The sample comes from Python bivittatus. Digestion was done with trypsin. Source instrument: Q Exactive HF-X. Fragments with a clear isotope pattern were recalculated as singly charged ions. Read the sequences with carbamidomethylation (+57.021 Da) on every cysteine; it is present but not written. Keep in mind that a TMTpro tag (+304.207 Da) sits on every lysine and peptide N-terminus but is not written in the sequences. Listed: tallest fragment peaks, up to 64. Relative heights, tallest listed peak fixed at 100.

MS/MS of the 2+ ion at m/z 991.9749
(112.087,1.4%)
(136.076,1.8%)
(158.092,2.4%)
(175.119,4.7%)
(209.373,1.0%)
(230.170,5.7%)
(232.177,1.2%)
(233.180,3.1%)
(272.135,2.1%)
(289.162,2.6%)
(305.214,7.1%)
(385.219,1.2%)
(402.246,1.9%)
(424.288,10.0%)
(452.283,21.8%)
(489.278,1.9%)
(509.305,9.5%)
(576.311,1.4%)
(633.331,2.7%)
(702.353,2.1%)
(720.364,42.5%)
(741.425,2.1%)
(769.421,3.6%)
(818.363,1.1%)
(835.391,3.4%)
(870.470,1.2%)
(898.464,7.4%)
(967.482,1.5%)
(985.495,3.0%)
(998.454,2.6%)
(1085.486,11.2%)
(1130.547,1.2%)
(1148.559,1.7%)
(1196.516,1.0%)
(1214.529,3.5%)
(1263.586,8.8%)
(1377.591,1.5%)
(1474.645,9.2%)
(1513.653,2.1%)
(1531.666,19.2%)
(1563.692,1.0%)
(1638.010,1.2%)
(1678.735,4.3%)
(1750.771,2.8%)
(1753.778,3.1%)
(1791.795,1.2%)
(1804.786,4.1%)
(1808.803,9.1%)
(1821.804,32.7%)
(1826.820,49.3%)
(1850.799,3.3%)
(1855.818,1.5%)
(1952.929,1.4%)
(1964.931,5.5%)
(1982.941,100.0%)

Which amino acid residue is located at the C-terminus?
It is arginine (R).

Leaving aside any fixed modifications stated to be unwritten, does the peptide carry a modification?
None.

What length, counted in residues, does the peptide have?
Length: 16 residues.

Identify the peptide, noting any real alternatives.
FGPYESYDSGSSLGGR
Probability correct: 99%

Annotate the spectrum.
112.09: Imm-R-NH3
136.08: Imm-Y
158.09: y1-NH3
175.12: y1
272.14: y3-NH3
289.16: y3
305.21: whole tag
385.22: y4-NH3
402.25: y4
424.29: a1
452.28: b1
489.28: y5
509.31: b2
576.31: y6
633.33: y7
702.35: y8-H2O
720.36: y8
741.43: a4
769.42: b4
818.36: y9-NH3
835.39: y9
870.47: a5
898.46: b5
967.48: b6-H2O
985.50: b6
998.45: y10
1085.49: y11
1130.55: b7-H2O
1148.56: b7
1196.52: y12-H2O
1214.53: y12
1263.59: b8
1377.59: y13
1474.65: y14
1513.65: y15-H2O
1531.67: y15
1563.69: b12-H2O
1982.94: precursor

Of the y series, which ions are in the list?
y1, y3, y4, y5, y6, y7, y8, y9, y10, y11, y12, y13, y14 and y15.